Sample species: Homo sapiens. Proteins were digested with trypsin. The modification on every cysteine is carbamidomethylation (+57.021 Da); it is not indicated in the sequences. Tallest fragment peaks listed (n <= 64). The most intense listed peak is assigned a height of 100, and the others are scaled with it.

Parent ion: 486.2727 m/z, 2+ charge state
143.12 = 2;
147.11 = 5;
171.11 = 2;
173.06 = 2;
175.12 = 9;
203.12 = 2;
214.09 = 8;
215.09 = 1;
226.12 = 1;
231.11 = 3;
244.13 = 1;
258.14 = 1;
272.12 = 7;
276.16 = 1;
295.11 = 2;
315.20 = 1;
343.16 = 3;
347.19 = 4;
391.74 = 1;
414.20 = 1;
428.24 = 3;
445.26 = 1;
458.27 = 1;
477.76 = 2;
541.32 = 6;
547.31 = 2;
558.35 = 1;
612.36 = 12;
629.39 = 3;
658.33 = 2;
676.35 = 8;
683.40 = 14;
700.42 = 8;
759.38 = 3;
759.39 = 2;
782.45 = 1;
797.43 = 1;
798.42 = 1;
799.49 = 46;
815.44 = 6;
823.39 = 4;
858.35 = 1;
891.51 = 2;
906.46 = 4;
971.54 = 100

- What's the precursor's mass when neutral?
  970.531 Da, from (m/z − 1.00728) × 2.

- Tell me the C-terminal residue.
  Arginine, symbol R.

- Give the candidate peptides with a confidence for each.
  GDVAALNRR
Probability correct: 0.99
Competing matches: none found

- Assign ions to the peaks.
  143.12 int. VA-28; 171.11 int. VA; 173.06 b2; 175.12 y1; 244.13 a3; 272.12 b3; 315.20 y5^2; 343.16 b4; 391.74 y7-17^2; 414.20 b5; 428.24 y3-17; 445.26 y3; 477.76 precursor-17^2; 541.32 y4-17; 558.35 y4; 612.36 y5-17; 629.39 y5; 683.40 y6-17; 700.42 y6; 797.43 b8; 799.49 y7; 971.54 precursor